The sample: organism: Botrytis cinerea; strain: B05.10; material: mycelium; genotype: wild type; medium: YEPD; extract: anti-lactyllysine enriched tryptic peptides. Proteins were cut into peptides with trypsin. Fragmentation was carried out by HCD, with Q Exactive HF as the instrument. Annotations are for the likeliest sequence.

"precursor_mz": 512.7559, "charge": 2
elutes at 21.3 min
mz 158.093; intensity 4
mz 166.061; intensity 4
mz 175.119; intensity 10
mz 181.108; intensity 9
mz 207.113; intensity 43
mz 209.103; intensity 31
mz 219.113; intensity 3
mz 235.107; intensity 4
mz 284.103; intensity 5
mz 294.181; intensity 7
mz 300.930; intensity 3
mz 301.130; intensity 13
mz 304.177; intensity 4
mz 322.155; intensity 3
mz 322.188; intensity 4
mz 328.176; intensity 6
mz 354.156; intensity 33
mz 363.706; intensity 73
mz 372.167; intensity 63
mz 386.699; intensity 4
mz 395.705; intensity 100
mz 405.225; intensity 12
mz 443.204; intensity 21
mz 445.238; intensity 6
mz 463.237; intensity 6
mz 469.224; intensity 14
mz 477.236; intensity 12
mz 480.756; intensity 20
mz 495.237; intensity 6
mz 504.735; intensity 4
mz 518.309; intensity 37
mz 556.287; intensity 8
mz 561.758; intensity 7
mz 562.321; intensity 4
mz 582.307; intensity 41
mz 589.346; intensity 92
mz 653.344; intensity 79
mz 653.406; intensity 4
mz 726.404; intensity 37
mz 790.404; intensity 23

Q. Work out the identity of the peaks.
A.
  175.12 y1 +R
  322.16 y2 +M(ox)
  469.22 y3 +F
  582.31 y4 +L
  653.34 y5 +A
  790.40 y6 +H
  395.71 y6++
  477.24 y7++ +Y
  235.11 b2 +AY
  372.17 b3 +H
  443.20 b4 +A
  556.29 b5 +L
  158.09 y1-NH3
  405.23 y3-CH4SO
  518.31 y4-CH4SO
  589.35 y5-CH4SO
  726.40 y6-CH4SO
  363.71 y6-CH4SO++
  445.24 y7-CH4SO++
  354.16 b3-H2O
  207.11 a2
  480.76 parent-CH4SO++
  181.11 int. HA-CO
  209.10 int. HA
  301.13 int. YH
  322.19 int. HAL

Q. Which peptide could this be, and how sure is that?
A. AYHALFM(ox)R (confidence 99%)

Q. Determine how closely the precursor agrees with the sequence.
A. +1.2 ppm, based on a calculated m/z of 512.7553.

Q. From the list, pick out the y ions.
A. y1, y2, y3, y4, y5, y6 and y7.

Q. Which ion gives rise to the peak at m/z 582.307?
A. The m/z 582.307 peak is y4, meaning the last 4 residues (LFMR), charge 1+.

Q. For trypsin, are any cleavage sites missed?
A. Missed cleavages: none.